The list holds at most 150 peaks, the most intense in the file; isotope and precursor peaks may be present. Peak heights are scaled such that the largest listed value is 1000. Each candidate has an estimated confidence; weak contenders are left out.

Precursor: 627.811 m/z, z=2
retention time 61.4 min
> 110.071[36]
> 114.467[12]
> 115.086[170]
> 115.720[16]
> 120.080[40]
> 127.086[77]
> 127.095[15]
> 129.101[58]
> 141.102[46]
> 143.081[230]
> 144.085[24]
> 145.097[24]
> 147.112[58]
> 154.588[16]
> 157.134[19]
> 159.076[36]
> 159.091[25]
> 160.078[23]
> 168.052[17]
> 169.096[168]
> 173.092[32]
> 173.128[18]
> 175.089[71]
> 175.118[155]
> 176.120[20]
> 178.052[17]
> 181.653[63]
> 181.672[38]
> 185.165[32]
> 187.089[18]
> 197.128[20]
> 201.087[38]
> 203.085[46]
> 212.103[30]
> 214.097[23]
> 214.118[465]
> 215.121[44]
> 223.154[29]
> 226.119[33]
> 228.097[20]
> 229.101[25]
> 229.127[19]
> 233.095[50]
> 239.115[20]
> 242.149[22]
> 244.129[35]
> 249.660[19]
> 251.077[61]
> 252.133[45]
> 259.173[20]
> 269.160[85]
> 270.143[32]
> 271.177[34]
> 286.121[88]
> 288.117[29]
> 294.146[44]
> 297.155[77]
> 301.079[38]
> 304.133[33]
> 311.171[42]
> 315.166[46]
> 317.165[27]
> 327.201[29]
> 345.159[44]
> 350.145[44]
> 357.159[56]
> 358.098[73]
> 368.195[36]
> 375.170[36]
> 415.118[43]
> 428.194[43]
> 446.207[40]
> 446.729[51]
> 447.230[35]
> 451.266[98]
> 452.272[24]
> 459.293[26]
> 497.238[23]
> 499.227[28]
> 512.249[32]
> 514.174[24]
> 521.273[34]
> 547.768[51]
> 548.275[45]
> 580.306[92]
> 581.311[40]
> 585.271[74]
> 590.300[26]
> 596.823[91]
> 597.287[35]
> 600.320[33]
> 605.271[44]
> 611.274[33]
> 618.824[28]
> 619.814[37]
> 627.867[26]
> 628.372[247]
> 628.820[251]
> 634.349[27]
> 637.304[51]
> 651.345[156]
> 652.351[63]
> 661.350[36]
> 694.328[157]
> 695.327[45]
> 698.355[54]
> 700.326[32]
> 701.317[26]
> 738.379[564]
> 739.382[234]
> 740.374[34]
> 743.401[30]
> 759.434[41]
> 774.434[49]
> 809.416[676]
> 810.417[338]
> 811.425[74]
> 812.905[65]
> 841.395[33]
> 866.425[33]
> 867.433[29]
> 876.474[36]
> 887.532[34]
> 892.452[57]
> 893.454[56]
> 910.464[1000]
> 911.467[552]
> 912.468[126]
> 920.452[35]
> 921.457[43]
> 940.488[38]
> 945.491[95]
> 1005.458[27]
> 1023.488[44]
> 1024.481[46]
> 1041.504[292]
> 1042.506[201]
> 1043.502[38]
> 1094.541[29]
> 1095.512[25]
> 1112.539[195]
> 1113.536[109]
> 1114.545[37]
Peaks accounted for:
- y1 +R, 175.118
- y3 +YL, 451.266
- y4 +E, 580.306
- y5 +A, 651.345
- y6 +S, 738.379
- y7 +A, 809.416
- y8 +T, 910.464
- y9 +M, 1041.504
- y10 +A, 1112.539
- b2 +AA, 143.081
- b3 +A, 214.118
- b4 +M, 345.159
- b5 +T, 446.207
- y2-NH3, 271.177
- y8-H2O, 892.452
- y8-H2O^2+, 446.729
- y9-H2O, 1023.488
- y9-NH3, 1024.481
- y9-H2O^2+, 512.249
- y10-H2O, 1094.541
- y10-NH3, 1095.512
- y10-H2O^2+, 547.768
- b5-H2O, 428.194
- b6-H2O, 499.227
- a2, 115.086
- a4, 317.165
- TA-CO internal, 145.097
- AS internal, 159.076
- TA internal, 173.092
- AM-CO internal, 175.089
- AE internal, 201.087
- AM internal, 203.085
- MT internal, 233.095
- AMT-H2O internal, 286.121
- SAE internal, 288.117
- AMT internal, 304.133
- AAMT internal, 375.170
- b2 isotope, 144.085
- y1 isotope, 176.120
- b3 isotope, 215.121
- y8-H2O^2+ isotope, 447.230
- y3 isotope, 452.272
- y4 isotope, 581.311
- y5 isotope, 652.351
- y6 isotope, 739.382
- y7 isotope, 810.417
- y7 2nd isotope, 811.425
- y8-H2O isotope, 893.454
- y8 isotope, 911.467
- y8 2nd isotope, 912.468
- y9 isotope, 1042.506
- y9 2nd isotope, 1043.502
- y10 isotope, 1113.536
- y10 2nd isotope, 1114.545
Peptide candidates:
  AAAMTASAEYLR	confident, 99%
PTMs: none | Molecular formula: C53H87N15O18S | Monoisotopic mass: 1253.6074 Da | Intensity explained: 64% | Cleavages seen: 9 of 11 | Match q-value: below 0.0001 | Source protein: Homoserine kinase (thrB, P9WKE7) | Taxon: Mycobacterium tuberculosis | Stretches of unproven order: Y10-L11

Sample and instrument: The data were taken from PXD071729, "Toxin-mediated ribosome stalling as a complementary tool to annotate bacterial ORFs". Species: Mycobacterium tuberculosis H37Rv. Digest: trypsin. Spectra were acquired on Orbitrap Eclipse.